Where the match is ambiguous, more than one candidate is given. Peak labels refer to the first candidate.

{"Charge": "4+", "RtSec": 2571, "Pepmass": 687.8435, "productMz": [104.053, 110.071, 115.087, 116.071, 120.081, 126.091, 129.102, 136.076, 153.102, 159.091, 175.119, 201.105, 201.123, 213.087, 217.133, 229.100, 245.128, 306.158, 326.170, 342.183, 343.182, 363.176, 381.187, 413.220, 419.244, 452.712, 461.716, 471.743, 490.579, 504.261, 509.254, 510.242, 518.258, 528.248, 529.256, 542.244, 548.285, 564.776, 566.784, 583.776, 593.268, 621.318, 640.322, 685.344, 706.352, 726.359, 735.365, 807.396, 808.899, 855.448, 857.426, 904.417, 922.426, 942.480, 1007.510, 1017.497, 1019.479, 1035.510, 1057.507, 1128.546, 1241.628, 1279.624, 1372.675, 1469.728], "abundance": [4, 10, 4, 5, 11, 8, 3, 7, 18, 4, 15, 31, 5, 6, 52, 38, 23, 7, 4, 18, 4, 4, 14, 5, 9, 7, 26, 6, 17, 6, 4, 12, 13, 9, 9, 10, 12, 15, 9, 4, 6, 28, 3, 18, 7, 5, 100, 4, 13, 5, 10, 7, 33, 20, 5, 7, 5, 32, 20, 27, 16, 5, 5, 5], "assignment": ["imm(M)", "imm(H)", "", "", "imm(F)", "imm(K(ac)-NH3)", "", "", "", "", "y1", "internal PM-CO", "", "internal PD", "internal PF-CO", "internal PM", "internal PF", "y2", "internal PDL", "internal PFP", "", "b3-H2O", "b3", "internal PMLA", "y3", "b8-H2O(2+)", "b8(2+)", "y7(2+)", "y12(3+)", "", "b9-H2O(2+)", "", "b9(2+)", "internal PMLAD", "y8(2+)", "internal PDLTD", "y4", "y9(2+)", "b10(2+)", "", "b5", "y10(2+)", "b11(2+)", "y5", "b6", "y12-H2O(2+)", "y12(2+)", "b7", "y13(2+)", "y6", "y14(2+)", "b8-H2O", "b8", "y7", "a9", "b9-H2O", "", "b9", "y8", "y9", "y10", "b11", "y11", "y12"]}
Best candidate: KDHPDLTDLPFPMLADSK[Acetyl]HELMR (0.99)
Modifications: acetylation on K18; Molecular formula: C121H190N32O37S2; Explained intensity: 91%; Bonds covered: 19 of 22; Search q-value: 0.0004; Order not shown by the fragments: K1-H3, P4-D5

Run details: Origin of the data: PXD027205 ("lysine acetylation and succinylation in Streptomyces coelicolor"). The sample originates from Streptomyces coelicolor. Experimental condition: strain: M145; material: mycelium cells; medium: TSB with 50 mM glucose; time: log phase, 2 days. The digest was prepared with trypsin. Instrument: Q Exactive HF-X; fragmentation: HCD.